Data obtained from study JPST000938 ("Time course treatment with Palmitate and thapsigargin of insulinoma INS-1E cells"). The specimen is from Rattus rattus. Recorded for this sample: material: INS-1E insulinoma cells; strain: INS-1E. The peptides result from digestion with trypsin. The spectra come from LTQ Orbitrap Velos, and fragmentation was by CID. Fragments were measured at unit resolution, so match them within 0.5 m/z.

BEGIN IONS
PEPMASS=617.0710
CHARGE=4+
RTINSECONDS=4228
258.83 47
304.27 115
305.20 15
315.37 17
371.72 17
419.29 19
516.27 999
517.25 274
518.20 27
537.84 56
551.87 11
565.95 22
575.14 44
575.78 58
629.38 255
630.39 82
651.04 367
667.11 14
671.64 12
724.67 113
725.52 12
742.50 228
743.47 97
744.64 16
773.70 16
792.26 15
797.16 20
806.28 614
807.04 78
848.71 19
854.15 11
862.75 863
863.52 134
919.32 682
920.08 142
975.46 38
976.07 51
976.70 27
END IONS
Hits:
  [+304.2054]-TQAVFNHTEDYILLPDER: 0.99
Formula: C103[13C]7H169N28[15N]O35 | Precursor error: +0.3 ppm | Intensity explained: 78% | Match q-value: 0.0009 | From protein: Cleavage stimulation factor subunit 1 (Cstf1, Q5BJQ6) | Precursor neutral mass: 2464.255 Da | Order not fixed by the main ion series: T1-D10, P15-D16, E17-R18
Peak assignments:
258.83  y4++
304.27  y2
516.27  y4
517.25  y4 iso1
629.38  y5
630.39  y5 iso1
724.67  b10++
742.50  y6
743.47  y6 iso1
806.28  b11++
862.75  b12++
919.32  b13++
975.46  b14++